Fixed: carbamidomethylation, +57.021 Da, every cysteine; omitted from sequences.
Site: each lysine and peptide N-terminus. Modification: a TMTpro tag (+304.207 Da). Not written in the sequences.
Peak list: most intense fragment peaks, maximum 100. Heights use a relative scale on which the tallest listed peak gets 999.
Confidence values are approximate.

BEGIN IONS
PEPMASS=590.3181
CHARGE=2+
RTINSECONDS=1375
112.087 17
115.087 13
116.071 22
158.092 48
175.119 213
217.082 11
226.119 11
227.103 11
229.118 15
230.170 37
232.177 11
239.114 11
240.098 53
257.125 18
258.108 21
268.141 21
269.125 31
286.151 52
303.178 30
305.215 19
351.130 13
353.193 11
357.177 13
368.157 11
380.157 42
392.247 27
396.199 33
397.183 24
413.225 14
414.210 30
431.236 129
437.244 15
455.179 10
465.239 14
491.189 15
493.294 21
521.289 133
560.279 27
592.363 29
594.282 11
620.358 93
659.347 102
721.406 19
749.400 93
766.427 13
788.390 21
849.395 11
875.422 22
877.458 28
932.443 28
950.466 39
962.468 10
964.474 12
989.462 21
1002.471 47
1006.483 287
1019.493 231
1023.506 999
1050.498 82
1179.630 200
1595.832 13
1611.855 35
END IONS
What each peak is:
y1: 175.119
precursor: 1179.630
b2: 521.289
y3: 431.236
y5: 659.347
b4: 749.400
b3: 620.358
y2-NH3: 286.151
y1-NH3: 158.092
y3-NH3: 414.210
y2: 303.178
a3: 592.363
b5: 877.458
b1: 392.247
y4: 560.279
a2: 493.294
y6: 788.390
tag ion: 305.215
a4: 721.406
imm(R-NH3): 112.087
y3-H2O: 413.225
int(VEQ): 357.177
Ranked matches:
#1 SEVEQQR - 99%
Modifications: only the fixed ones
Molecular formula: C42[13C]7H83N13[15N]2O18
Monoisotopic mass: 1178.6216 Da
Error: +0.0 ppm
Explained intensity: 37%
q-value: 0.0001
Protein's organism: Mus musculus

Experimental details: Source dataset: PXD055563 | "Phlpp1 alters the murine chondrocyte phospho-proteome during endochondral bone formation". Origin (species): Mus musculus. Experimental condition: material: chondrocytes; extract: total protein (unenriched); fraction: 08. Cleaved with trypsin. Data were collected on Orbitrap Fusion Lumos.